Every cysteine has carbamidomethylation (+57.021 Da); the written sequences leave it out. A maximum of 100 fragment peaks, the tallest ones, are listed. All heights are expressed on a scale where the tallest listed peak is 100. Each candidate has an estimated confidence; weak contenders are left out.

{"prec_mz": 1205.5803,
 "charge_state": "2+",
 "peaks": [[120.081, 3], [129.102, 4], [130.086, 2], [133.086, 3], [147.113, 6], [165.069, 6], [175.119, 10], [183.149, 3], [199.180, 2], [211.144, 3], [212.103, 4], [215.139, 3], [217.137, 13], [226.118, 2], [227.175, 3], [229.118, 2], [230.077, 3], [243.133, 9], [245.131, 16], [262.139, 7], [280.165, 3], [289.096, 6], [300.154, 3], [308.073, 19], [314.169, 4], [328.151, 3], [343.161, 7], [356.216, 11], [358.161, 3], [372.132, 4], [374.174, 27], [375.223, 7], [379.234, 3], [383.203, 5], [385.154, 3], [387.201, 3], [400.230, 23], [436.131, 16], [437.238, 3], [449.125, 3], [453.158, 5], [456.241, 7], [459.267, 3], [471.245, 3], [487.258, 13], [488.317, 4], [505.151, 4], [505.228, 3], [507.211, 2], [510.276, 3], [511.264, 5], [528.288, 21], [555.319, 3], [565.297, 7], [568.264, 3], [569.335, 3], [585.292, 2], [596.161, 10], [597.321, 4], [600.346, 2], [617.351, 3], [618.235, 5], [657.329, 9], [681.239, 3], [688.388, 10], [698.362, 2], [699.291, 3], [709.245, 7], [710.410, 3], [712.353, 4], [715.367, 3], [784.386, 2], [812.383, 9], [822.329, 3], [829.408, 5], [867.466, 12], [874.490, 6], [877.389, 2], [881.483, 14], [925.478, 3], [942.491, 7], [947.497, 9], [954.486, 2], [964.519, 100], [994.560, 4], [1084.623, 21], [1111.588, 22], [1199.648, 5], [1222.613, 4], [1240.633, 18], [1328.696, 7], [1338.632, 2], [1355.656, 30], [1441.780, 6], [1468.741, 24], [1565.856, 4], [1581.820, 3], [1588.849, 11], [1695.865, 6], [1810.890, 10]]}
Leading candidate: M(ox)CQCLIFLEDPLSVAEILDK, high
Modified residues: oxidation on M1 | Molecular formula: C105H172N24O34S3 | Theoretical neutral mass: 2409.1630 Da | Mass error: -7.0 ppm | Matched intensity: 25% | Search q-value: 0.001 | Taxon: Spodoptera frugiperda | Neutral mass: 2409.146 Da | Termini: one end was not made by the enzyme | Residues whose order the peaks leave open: M1-C2, P11-L12, S13-V14, E16-I17
Peak identities: 147.113 y1 | 262.139 y2 | 375.223 y3 | 617.351 y5 | 688.388 y6 | 874.490 y8 | 1084.623 y10 | 1199.648 y11 | 1328.696 y12 | 1441.780 y13 | 1588.849 y14 | 308.073 b2 | 436.131 b3 | 596.161 b4 | 709.245 b5 | 822.329 b6 | 129.102 y1-H2O | 130.086 y1-NH3 | 372.132 b3-CH4SO | 300.154 internal VAE | 314.169 internal AEI | 356.216 internal EIL | 358.161 internal LED | 449.125 internal CQC | 471.245 internal EILD | 505.228 internal FLED | 597.321 internal PLSVAE | 120.081 imm. F

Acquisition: The study covers Spodoptera frugiperda and Trichoplusia ni. Proteins were digested with trypsin. Where isotope peaks gave a fragment's charge, it was converted to its singly charged m/z.